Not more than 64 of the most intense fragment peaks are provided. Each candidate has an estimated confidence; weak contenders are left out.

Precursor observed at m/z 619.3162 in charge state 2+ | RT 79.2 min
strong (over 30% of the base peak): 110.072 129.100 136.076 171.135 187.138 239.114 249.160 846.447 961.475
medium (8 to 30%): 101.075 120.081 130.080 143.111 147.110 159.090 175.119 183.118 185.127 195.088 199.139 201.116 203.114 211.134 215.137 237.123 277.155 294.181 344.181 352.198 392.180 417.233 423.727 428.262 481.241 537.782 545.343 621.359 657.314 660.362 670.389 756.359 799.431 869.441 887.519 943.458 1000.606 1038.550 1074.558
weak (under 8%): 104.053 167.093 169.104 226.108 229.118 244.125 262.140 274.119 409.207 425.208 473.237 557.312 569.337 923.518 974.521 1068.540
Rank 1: YIDWDKLER (very high, 99%)
Mods: none
Molecular formula: C57H84N14O17
Monoisotopic mass: 1236.6139 Da
Matched intensity: 42%
Backbone bonds with an ion: 6 of 8
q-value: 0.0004
Neutral mass: 1236.618 Da
What each peak is:
| m/z | ion |
|---|---|
| 175.119 | y(1) |
| 545.343 | y(4) |
| 660.362 | y(5) |
| 846.447 | y(6) |
| 423.727 | y(6)(2+) |
| 961.475 | y(7) |
| 481.241 | y(7)(2+) |
| 1074.558 | y(8) |
| 537.782 | y(8)(2+) |
| 277.155 | b(2) |
| 392.180 | b(3) |
| 943.458 | y(7)-H2O |
| 249.160 | a(2) |
| 229.118 | internal ID |
| 136.076 | Imm-Y |
| 159.090 | Imm-W |

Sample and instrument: The sample was sourced from Gallus gallus. Sample details: strain: specific-pathogen-free White Leghorn; material: spleen; time: 4 days post-infection. The enzyme used for digestion was trypsin. MS/MS acquired on Q Exactive.